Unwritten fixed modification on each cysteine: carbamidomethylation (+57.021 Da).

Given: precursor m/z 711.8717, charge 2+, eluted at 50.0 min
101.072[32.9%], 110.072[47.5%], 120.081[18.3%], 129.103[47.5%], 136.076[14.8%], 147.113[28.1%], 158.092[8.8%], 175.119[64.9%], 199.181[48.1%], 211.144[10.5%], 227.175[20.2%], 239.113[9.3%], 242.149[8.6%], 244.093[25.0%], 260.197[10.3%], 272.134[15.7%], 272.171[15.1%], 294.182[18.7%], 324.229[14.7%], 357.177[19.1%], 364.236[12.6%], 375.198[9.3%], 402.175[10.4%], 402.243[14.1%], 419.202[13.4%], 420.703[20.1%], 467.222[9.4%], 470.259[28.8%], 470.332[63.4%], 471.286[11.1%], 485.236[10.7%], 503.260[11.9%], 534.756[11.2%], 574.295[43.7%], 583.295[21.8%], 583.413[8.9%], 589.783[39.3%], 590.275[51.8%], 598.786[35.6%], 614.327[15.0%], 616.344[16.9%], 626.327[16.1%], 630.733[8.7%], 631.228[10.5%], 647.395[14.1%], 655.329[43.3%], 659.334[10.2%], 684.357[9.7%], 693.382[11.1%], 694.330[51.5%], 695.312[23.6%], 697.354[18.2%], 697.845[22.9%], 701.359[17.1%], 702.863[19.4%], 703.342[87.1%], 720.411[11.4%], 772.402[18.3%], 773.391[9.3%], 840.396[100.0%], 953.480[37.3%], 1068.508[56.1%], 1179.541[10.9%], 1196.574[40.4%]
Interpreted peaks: 101.072 imm. Q, 110.072 imm. H, 158.092 y(1)-NH3, 175.119 y(1), 199.181 a(2), 227.175 b(2), 242.149 LQ internal, 244.093 QD internal, 357.177 LQD internal, 375.198 y(3), 420.703 y(7)^2, 470.259 b(4), 503.260 y(4), 534.756 y(9)^2, 574.295 y(5), 589.783 y(10)-H2O^2, 590.275 y(10)-NH3^2, 598.786 y(10)^2, 655.329 y(11)^2, 702.863 precursor-H2O^2, 703.342 y(6), 720.411 b(6), 840.396 y(7), 953.480 y(8), 1068.508 y(9), 1179.541 y(10)-NH3, 1196.574 y(10)
Peptide candidates:
1. LLQDLHEAQAER | firm, 99%
Modified residues: none; Theoretical neutral mass: 1421.7263 Da; Precursor error: +1.8 ppm; Intensity explained: 59%; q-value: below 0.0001; Protein's organism: Homo sapiens

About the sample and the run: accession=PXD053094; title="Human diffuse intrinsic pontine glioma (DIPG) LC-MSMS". Sample: Homo sapiens. Experimental condition: material: anti-Flag immunoprecipitate from whole-cell lysate; extract: Flag affinity pull-down, SDS-PAGE gel bands. enzyme=trypsin. Run on Q Exactive HF, fragmented with HCD.